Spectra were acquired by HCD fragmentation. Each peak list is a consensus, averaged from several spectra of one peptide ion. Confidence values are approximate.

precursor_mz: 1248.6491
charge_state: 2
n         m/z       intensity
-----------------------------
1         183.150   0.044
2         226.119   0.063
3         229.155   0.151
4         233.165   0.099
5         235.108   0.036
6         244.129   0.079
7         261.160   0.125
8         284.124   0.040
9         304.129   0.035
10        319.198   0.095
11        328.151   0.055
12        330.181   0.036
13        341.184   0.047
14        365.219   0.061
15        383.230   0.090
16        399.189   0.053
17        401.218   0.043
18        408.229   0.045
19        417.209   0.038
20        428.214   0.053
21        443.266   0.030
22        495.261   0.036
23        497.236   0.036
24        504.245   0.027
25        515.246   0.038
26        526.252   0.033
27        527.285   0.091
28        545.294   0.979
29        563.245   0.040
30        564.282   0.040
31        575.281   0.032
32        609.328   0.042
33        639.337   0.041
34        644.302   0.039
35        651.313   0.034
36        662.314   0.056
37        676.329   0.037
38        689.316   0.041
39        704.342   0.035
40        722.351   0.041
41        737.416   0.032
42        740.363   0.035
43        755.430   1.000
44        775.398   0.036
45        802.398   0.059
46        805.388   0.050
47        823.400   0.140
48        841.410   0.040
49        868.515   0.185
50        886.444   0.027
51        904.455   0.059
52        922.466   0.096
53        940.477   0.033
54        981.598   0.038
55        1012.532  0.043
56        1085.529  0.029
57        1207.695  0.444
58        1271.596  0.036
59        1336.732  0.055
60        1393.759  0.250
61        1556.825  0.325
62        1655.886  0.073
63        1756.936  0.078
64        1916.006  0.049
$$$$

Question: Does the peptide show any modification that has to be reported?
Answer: No, none.

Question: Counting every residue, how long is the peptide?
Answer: The peptide has 23 residues.

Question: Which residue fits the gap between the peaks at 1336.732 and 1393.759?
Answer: Gap 57.027: glycine (G), residue mass 57.021.

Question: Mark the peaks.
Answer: y3 +TAK (319.198), y5 +PE (545.294), y7 +PI (755.430), y8 +I (868.515), y9 +I (981.598), y11 +PE (1207.695), y12 +E (1336.732), y13 +G (1393.759), y14 +Y (1556.825), y15 +V (1655.886), y16 +T (1756.936), b2 +FI (261.160), b3 +F (408.229), b4 +S (495.261), b7 +SSA (740.363), b8 +T (841.410), b9 +V (940.477), y5-H2O (527.285), y7-H2O (737.416), b5-H2O (564.282), b6-H2O (651.313), b7-H2O (722.351), b8-H2O (823.400), b9-H2O (922.466), b10-H2O (1085.529), b12-H2O (1271.596), a2 (233.165), internal FS (235.108), internal GEP (284.124), internal PET (328.151), internal PETA (399.189), internal PIPETA (609.328)

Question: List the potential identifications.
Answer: FIFSSSATVYGEPEIIPIPETAK, 99%

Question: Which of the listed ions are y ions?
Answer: y3, y5, y7, y8, y9, y11, y12, y13, y14, y15 and y16.

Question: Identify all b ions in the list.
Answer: b2, b3, b4, b7, b8 and b9.